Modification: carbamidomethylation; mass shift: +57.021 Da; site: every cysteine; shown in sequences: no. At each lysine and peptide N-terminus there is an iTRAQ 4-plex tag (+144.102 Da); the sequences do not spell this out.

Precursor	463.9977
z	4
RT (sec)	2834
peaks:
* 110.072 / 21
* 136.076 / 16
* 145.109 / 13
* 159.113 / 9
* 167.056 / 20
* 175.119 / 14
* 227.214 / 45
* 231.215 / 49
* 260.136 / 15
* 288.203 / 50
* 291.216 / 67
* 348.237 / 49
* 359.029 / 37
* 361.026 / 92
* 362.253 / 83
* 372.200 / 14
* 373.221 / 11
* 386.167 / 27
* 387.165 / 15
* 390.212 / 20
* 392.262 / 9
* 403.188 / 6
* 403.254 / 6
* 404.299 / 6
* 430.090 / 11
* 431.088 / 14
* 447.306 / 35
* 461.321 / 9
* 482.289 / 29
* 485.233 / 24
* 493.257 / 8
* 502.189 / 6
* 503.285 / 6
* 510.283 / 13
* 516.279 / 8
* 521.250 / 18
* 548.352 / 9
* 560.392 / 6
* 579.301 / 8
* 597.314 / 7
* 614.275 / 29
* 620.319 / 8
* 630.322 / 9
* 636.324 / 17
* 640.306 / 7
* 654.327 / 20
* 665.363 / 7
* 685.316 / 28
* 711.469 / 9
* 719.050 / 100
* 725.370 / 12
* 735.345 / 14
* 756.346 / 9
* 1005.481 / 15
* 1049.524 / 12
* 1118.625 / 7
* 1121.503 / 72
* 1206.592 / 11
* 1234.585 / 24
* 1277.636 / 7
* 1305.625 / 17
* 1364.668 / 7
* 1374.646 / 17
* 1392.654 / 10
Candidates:
  GTSMVN(deam)DRDLASVAK, 0.99
Mods: deamidation on N6
Chemical formula: C71[13C]6H133N21[15N]2O27S
Error: +0.7 ppm
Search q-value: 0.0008
Peak identities: 291.216 y(1); 362.253 y(2); 461.321 y(3); 548.352 y(4); 1118.625 y(9); 390.212 b(3); 521.250 b(4); 620.319 b(5); 735.345 b(6); 1121.503 b(9); 1234.585 b(10); 1305.625 b(11); 1392.654 b(12); 372.200 b(3)-H2O; 1374.646 b(12)-H2O; 493.257 a(4); 1206.592 a(10); 1277.636 a(11); 1364.668 a(12); 387.165 int(N(deam)DR); 502.189 int(N(deam)DRD); 145.109 intact tag

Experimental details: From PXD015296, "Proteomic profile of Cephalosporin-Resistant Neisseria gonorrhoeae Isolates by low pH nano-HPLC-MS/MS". This one is from Neisseria gonorrhoeae. Cells grown 20 h on GC agar, lysed in urea/SDS with sonication, reduced, alkylated, acetone-precipitated, trypsin-digested, iTRAQ 4plex labelled and pooled; high-pH RP fractionation into 12 fractions; nano-LC C18 on Q Exactive. The protease here was trypsin. MS/MS acquired on Q Exactive.